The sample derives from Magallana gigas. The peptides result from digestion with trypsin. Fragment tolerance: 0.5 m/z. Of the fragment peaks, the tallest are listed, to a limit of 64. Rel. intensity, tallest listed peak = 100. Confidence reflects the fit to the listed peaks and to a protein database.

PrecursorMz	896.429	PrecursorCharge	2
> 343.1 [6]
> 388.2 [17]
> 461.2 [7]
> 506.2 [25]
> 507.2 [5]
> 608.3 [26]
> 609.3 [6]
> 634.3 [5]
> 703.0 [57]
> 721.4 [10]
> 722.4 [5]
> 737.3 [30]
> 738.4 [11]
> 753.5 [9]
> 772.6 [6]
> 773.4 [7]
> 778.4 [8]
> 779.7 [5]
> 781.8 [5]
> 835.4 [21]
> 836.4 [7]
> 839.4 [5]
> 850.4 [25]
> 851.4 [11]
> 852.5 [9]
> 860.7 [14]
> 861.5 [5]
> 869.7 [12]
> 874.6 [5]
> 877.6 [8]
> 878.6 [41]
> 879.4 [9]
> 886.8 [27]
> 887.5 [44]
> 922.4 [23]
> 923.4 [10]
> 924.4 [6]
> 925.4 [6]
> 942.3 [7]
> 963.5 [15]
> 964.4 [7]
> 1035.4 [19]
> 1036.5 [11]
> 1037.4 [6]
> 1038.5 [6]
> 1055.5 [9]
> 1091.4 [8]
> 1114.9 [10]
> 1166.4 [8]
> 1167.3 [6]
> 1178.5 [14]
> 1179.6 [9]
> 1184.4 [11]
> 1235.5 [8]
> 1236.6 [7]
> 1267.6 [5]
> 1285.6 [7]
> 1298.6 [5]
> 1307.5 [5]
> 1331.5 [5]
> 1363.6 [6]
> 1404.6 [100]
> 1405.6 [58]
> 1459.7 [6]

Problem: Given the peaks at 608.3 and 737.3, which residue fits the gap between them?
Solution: gap=129.0; residue=glutamate (E); residue mass=129.0

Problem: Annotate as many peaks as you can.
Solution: 461.2 is y(3), 608.3 is y(4), 737.3 is y(5), 850.4 is y(6), 963.5 is y(7), 1178.5 is y(9), 1307.5 is y(10), 1404.6 is y(11), 703.0 is y(11)^2, 753.5 is y(12)^2, 781.8 is y(13)^2, 839.4 is y(14)^2, 388.2 is b(4), 942.3 is b(9), 1055.5 is b(10), 1184.4 is b(11), 1331.5 is b(12), 1459.7 is b(13), 1038.5 is b(10)-17, 1166.4 is b(11)-18, 887.5 is precursor-18^2, 609.3 is y(4) iso1, 738.4 is y(5) iso1, 851.4 is y(6) iso1, 964.4 is y(7) iso1, 1167.3 is b(11)-18 iso1, 1179.6 is y(9) iso1, 1405.6 is y(11) iso1

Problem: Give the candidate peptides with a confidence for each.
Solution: NDGTPESQIIEFQWK, 0.99

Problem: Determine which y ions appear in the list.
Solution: y3, y4, y5, y6, y7, y9, y10, y11, y12, y13 and y14.

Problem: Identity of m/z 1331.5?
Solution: That peak, m/z 1331.5, is b(12): the first 12 residues (NDGTPESQIIEF), charge 1+.